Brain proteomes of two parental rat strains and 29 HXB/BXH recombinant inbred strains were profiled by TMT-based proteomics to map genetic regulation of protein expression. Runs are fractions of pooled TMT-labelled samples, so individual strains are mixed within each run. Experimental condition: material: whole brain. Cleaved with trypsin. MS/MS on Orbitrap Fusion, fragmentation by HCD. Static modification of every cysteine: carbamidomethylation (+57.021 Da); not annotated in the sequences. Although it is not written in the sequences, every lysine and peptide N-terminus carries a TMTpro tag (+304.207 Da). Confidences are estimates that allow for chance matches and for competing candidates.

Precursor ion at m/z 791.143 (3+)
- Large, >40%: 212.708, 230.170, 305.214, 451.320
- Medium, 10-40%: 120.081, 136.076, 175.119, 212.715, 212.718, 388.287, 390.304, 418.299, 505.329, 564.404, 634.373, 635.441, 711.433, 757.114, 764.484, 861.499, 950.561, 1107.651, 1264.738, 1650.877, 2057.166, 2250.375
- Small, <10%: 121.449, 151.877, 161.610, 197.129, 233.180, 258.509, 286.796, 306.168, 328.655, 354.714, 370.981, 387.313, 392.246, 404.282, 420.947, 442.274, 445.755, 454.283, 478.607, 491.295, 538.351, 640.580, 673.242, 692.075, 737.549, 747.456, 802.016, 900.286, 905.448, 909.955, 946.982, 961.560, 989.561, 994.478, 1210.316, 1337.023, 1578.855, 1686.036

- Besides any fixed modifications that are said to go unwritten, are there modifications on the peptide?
  No reportable modification.

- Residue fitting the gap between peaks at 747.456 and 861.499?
  Measured gap 114.043 versus residue mass 114.043: a match to asparagine (N).

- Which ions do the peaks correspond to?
  305.214 (whole tag) | 390.304 (a(1)) | 418.299 (b(1)) | 451.320 (y(1)) | 505.329 (b(2)) | 564.404 (y(2)) | 634.373 (b(3)) | 635.441 (y(3)) | 711.433 (b(7)(2+)) | 747.456 (b(4)) | 764.484 (y(4)) | 861.499 (b(5)) | 950.561 (y(5)) | 961.560 (a(6)) | 989.561 (b(6))

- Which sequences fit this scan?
  LSELNQKWEALK, high

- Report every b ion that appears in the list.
  b1, b2, b3, b4, b5, b6 and b7.